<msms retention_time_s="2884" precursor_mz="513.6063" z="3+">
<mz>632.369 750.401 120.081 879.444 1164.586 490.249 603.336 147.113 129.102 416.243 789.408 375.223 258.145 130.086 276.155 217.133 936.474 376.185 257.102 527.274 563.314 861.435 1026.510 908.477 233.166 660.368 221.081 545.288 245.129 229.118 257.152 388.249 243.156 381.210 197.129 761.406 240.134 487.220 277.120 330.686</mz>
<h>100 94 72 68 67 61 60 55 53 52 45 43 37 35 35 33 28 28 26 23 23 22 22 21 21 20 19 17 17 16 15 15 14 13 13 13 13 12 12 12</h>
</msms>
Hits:
* RKMPFEFLDVEK: 0.99
Modifications: none
Monoisotopic mass: 1537.7963 Da
Share of listed intensity explained: 86%
Bonds covered: 9 of 11
Organism: Sordaria macrospora
Observed mass: 1537.797 Da
Peaks accounted for:
120.081  Imm-F
129.102  y1-H2O
130.086  y1-NH3
147.113  y1
217.133  internal PF-CO
229.118  internal LD
245.129  internal PF
257.152  b4 2+
258.145  y2-H2O
276.155  y2
277.120  internal FE
330.686  b5 2+
375.223  y3
376.185  internal FLD
388.249  a3
416.243  b3
490.249  y4
603.336  y5
632.369  a5
660.368  b5
750.401  y6
761.406  a6
789.408  b6
861.435  y7-H2O
879.444  y7
908.477  a7
936.474  b7
1026.510  y8
1164.586  b9

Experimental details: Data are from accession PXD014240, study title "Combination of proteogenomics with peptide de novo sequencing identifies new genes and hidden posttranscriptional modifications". The sample was obtained from Sordaria macrospora. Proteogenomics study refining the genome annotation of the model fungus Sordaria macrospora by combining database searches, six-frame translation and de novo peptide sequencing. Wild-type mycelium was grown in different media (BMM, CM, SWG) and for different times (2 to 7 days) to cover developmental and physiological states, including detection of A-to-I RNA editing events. Sample conditions: strain: R19027 (wild type); genotype: wild type; genome: PRJNA391581; material: mycelium; time: 7 days; medium: BMM liquid medium; method: trypsin digestion, pH 8. Proteins were cut into peptides with trypsin.